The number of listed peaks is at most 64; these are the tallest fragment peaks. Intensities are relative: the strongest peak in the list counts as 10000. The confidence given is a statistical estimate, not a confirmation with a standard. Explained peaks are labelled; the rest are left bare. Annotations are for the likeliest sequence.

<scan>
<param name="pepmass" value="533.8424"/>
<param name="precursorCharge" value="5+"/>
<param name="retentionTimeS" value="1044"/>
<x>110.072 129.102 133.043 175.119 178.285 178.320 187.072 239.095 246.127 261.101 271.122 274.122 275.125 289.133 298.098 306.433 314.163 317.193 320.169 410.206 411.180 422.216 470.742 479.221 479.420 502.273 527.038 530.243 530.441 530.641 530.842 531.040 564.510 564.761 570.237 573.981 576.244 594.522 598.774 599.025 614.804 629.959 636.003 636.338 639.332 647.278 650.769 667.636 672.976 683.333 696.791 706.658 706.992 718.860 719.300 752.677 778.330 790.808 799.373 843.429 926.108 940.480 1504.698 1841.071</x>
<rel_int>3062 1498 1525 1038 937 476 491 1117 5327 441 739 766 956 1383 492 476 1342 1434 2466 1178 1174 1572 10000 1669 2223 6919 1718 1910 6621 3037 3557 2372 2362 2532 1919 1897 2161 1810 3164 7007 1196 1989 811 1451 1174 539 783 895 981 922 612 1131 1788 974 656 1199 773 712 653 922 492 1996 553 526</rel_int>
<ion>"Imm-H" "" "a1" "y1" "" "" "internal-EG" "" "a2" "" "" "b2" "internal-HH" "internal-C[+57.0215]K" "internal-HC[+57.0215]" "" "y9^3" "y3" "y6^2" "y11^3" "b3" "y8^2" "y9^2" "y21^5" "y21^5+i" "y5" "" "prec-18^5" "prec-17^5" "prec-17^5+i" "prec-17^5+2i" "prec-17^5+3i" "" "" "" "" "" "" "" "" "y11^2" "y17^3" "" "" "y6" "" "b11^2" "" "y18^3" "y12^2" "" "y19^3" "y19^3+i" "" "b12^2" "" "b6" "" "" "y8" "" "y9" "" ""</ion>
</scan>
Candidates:
- C[+57.0215]LHHTEGPHC[+57.0215]AHC[+57.0215]KPGFHGQAAR | 99%
Share of listed intensity explained: 66%; Backbone bonds with an ion: 13 of 22; Source protein: Laminin subunit beta-2 (LAMB2, P55268); Residues: 1010-1032; Neutral mass: 2664.176 Da

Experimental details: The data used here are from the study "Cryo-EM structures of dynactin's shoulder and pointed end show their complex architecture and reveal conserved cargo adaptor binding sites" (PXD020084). Species sampled: Homo sapiens. The sample was digested using trypsin. Spectra were acquired on Orbitrap Fusion Lumos.